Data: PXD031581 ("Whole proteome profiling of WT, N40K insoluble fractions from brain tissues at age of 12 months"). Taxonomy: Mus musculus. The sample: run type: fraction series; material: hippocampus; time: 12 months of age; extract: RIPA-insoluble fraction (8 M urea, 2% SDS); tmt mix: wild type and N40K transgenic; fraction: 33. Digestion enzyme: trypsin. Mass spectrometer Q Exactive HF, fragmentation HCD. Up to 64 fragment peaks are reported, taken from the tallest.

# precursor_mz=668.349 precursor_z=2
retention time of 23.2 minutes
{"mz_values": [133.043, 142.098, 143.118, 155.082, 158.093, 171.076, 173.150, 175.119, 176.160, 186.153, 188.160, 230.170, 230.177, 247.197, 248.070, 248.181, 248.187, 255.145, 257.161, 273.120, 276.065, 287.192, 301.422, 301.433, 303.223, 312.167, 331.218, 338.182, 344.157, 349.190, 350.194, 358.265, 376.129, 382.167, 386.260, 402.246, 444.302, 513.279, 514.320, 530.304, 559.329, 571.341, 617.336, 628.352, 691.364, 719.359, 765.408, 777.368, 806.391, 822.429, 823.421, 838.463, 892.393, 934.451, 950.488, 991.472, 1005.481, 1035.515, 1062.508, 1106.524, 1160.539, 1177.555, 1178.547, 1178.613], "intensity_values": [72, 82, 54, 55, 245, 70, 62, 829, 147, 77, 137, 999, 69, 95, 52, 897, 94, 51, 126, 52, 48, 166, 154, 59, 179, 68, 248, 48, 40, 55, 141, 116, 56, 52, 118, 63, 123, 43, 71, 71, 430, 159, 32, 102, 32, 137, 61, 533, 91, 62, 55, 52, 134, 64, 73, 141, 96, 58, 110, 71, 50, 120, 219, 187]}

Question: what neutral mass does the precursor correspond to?
Subtract 1.00728 from the m/z and multiply the result by 2: 1334.683 Da.

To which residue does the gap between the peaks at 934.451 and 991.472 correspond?
The residue mass of glycine (G) is 57.021, which matches the gap of 57.021.

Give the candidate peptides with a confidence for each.
#1 [TMT6plex]-TLDC[Carbamidomethyl]SQGAVR, probability 0.99

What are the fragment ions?
133.04: immonium C(cam) | 158.09: y1-NH3 | 175.12: y1 | 230.17: whole tag | 257.16: y2-NH3 | 273.12: int. SQG | 303.22: a1 | 331.22: b1 | 344.16: int. SQGA | 376.13: int. C[Carbamidomethyl]SQ | 402.25: y4 | 444.30: b2 | 513.28: y5-NH3 | 530.30: y5 | 559.33: b3 | 617.34: y6 | 691.36: a4 | 719.36: b4 | 777.37: y7 | 806.39: b5 | 892.39: y8 | 934.45: b6 | 991.47: b7 | 1005.48: y9 | 1062.51: b8

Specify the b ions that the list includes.
b1, b2, b3, b4, b5, b6, b7 and b8.

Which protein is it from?
WD repeat domain-containing protein 83 (Wdr83, Q9DAJ4), residues 20 to 29.

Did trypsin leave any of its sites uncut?
None were missed.

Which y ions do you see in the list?
y1, y4, y5, y6, y7, y8 and y9.